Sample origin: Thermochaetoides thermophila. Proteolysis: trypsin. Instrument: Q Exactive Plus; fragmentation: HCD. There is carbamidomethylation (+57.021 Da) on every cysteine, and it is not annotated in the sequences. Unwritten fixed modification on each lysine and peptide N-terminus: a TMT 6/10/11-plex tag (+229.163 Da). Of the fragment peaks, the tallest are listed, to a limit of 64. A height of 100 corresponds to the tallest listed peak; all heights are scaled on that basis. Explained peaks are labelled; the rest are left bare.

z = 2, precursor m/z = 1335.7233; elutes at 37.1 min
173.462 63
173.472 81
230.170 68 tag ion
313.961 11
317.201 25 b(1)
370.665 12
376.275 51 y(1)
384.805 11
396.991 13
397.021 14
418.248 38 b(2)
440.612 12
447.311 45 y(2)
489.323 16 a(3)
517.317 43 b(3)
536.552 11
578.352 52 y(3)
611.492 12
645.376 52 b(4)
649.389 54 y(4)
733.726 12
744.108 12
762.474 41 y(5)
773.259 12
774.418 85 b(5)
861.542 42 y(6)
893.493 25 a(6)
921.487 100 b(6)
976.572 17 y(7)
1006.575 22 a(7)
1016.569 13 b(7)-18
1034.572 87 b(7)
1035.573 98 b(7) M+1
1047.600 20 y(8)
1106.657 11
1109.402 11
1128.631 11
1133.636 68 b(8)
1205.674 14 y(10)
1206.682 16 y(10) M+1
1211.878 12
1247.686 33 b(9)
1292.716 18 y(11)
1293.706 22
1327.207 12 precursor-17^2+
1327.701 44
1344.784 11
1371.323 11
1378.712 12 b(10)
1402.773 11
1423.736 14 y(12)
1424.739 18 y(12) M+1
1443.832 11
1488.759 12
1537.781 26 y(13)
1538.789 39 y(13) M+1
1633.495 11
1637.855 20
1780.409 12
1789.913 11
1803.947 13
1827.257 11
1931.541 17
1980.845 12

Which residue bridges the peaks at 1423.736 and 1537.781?
Measured gap 114.045 versus residue mass 114.043: a match to asparagine (N).

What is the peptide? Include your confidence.
* STVQEFLVNMSASADVLAMAK (prob. 0.90)